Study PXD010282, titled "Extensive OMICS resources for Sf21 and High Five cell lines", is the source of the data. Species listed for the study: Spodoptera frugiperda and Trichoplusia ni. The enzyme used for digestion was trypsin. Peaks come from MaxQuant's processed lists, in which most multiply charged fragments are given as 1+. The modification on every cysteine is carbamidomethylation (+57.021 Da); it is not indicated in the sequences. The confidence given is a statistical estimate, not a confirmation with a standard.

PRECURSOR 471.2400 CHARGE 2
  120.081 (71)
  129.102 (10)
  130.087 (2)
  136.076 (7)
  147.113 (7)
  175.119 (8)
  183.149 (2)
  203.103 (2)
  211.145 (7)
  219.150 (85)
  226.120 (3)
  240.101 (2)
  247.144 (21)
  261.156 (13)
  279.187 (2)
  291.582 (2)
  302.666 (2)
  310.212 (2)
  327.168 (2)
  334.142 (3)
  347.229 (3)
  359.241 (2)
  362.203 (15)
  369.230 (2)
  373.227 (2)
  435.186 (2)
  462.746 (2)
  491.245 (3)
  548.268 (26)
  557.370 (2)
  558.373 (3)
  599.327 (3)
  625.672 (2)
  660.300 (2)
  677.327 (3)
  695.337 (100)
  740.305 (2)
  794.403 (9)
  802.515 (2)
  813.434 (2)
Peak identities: 147.113 = y1 +K; 261.156 = y2 +N; 362.203 = y3 +T; 491.245 = y4 +E; 548.268 = y5 +G; 695.337 = y6 +F; 794.403 = y7 +V; 247.144 = b2 +FV; 129.102 = y1-18; 130.087 = y1-17; 677.327 = y6-18; 219.150 = a2; 334.142 = internal-FGE; 435.186 = internal-FGET; 120.081 = imm(F)
Candidates, best first:
  FVFGETNK - 0.99
Formula: C44H64N10O13
Calculated mass: 940.4654 Da
Precursor mass error: +0.0 ppm
Explained intensity: 85%
Backbone bonds with an ion: 7 of 7
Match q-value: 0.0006
Cleavage: one end was not made by the enzyme
Residues the ladder does not order: none